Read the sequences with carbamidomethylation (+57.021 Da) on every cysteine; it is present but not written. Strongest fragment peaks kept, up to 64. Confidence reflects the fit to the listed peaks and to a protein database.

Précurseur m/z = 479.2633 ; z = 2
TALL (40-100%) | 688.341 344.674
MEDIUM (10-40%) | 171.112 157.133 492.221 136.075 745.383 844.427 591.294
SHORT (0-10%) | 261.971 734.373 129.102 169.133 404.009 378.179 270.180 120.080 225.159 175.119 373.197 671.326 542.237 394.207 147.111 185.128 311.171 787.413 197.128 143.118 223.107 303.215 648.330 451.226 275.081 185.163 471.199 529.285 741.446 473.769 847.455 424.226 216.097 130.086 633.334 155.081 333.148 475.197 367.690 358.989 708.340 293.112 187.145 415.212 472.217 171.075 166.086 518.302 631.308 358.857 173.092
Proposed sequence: IGVPVNCAK (very high)
Intensity explained: 62%
Bonds covered: 7 of 8
Order not fixed by the main ion series: C7-A8
Ion assignments: y1-H2O = 129.10, y1-NH3 = 130.09, a2 = 143.12, y1 = 147.11, internal-VP-CO = 169.13, b2 = 171.11, internal-VP = 197.13, b3 = 270.18, internal-NC = 275.08, internal-PVN = 311.17, y6++ = 344.67, y3 = 378.18, y7++ = 394.21, internal-PVNC = 471.20, y4-NH3 = 475.20, y4 = 492.22, internal-PVNCA = 542.24, y5 = 591.29, y6 = 688.34, y7 = 787.41, y8 = 844.43

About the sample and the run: Sample: Caenorhabditis elegans. Sample conditions: material: embryos; treatment: heat stress (26 °C); extract: GFP-Trap immunoprecipitation. Protein cleavage by trypsin. Instrument: Orbitrap Exploris 480, HCD.